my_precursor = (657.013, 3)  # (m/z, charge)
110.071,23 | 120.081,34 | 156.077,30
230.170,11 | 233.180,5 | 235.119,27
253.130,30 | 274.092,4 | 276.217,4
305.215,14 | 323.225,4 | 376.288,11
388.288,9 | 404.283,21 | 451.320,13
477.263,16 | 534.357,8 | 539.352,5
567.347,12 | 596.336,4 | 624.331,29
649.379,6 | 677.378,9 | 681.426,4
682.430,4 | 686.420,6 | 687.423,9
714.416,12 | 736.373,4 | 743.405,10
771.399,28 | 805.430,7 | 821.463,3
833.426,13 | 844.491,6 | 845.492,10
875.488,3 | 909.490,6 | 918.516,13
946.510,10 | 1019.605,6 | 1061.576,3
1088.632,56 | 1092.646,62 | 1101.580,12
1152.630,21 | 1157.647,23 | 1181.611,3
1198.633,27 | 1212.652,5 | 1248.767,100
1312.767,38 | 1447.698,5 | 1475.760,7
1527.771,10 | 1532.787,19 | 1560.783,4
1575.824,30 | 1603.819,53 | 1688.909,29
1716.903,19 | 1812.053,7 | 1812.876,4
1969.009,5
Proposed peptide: [TMTpro]-GDFFPPERPQQLPH
Match probability: 99%
Close rivals: none close
Modifications: a TMTpro tag on the N-terminus; Chemical formula: C85[13C]7H134N22[15N]2O24; Calculated monoisotopic mass: 1968.0178 Da; Share of listed intensity explained: 42%; Backbone bonds with an ion: 9 of 13; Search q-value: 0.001; Protein match: Heterogeneous nuclear ribonucleoprotein M (Hnrnpm, Q62826); Observed mass: 1968.017 Da; Cleavage: one end was not made by the enzyme; Order not fixed by the main ion series: G1-D2, P6-E7, R8-Q10
Peaks accounted for:
b11	1603.819
imm F	120.081
y1	156.077
y2	253.130
a11	1575.824
b3	624.331
a12	1688.909
b4	771.399
y2-H2O	235.119
y10	1198.633
imm H	110.071
b12	1716.903
b2	477.263
tag ion	305.215
y9	1101.580
a4	743.405
b10	1475.760
PERPQQ internal	736.373
a3	596.336
y7	875.488
y10-NH3	1181.611

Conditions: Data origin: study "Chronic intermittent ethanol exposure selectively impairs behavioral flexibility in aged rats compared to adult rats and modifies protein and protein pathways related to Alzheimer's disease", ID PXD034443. The origin of the sample is Rattus norvegicus. Sample conditions: material: hippocampus; time: young adult (8 weeks old at start); tmt mix: ethanol gavage and water gavage rats; fraction: 22. Digest: trypsin. Run on Q Exactive HF.